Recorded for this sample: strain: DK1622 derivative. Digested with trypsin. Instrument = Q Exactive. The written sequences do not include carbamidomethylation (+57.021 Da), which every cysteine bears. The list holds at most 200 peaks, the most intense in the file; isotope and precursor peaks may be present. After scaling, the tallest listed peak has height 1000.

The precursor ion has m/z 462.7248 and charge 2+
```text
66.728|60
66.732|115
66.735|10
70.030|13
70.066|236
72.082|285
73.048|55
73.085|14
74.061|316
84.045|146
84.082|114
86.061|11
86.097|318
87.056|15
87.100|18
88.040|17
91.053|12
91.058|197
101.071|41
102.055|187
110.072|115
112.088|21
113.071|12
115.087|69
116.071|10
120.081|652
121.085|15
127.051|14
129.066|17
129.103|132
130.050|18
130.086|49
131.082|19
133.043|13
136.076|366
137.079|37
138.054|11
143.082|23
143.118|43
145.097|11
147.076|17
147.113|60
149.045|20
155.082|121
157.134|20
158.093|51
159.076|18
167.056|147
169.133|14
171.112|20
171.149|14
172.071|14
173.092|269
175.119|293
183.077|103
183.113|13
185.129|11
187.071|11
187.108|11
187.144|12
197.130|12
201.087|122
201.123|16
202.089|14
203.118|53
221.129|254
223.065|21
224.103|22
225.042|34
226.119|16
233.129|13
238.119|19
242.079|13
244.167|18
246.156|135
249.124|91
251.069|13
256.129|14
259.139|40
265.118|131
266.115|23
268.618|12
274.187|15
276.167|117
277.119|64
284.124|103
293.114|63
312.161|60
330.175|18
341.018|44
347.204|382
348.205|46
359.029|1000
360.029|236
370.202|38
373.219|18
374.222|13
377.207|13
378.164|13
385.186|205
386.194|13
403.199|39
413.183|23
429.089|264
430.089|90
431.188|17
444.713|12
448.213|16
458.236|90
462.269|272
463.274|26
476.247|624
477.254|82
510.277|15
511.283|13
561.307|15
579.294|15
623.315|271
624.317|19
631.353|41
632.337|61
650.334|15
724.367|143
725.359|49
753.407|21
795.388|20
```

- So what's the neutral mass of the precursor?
  923.435 Da, calculated as (m/z − 1.00728) × 2.

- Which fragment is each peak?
  - immonium T, 74.061
- immonium E-H2O, 84.045
- a1, 102.055
- immonium R-NH3, 112.088
- immonium F, 120.081
- immonium F isotope, 121.085
- y1-NH3, 158.093
- a2, 173.092
- y1, 175.119
- b2-H2O, 183.077
- b2, 201.087
- b2 isotope, 202.089
- y2-NH3, 259.139
- y2, 276.167
- b3-H2O, 284.124
- y5^2+, 312.161
- y3-NH3, 330.175
- y3, 347.204
- y3 isotope, 348.205
- internal TFE, 378.164
- b4-H2O, 431.188
- y4-H2O, 458.236
- y4, 476.247
- y4 isotope, 477.254
- y5, 623.315
- y5 isotope, 624.317
- y6, 724.367

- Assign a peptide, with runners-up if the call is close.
  EATFEATR
Reliability: very strong

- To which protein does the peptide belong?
  FAD/NAD(P)-binding domain-containing protein (MXAN_0181, Q1DFV9), residues 274 to 281.